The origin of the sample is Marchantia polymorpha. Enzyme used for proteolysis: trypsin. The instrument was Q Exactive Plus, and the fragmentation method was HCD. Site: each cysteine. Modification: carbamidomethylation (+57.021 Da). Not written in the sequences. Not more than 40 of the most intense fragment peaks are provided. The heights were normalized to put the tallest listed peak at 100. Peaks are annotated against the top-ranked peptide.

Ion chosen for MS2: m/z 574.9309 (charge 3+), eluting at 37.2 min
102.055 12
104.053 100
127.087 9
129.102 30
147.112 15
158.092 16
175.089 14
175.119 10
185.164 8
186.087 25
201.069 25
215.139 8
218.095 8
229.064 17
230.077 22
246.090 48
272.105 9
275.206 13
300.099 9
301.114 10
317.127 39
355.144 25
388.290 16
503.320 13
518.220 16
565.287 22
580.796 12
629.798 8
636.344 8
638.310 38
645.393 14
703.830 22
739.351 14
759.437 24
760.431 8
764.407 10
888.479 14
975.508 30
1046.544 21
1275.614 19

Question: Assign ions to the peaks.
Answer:
- 147.112: y1
- 275.206: y2
- 388.290: y3
- 503.320: y4
- 645.393: y6
- 759.437: y7
- 888.479: y8
- 975.508: y9
- 1046.544: y10
- 580.796: y11^2
- 1275.614: y12
- 638.310: y12^2
- 703.830: y13^2
- 739.351: y14^2
- 246.090: b2
- 317.127: b3
- 129.102: y1-H2O
- 629.798: y12-NH3^2
- 229.064: b2-NH3
- 300.099: b3-NH3
- 218.095: a2
- 158.092: internal NA-CO
- 186.087: internal NA
- 230.077: internal N(deam)N
- 301.114: internal N(deam)NA
- 102.055: Imm-E
- 104.053: Imm-M

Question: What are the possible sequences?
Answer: MNAMN(deam)NASENAADLKK, fairly high, 85%; alternatively MNAMNN(deam)ASENAADLKK, very low, 15%
The peaks do not settle the modification site.

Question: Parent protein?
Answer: F-ATPase gamma subunit (Mp_5g19870, A0AAF6BK76), residues 340 to 355; number of other genes with the same peptide: 1.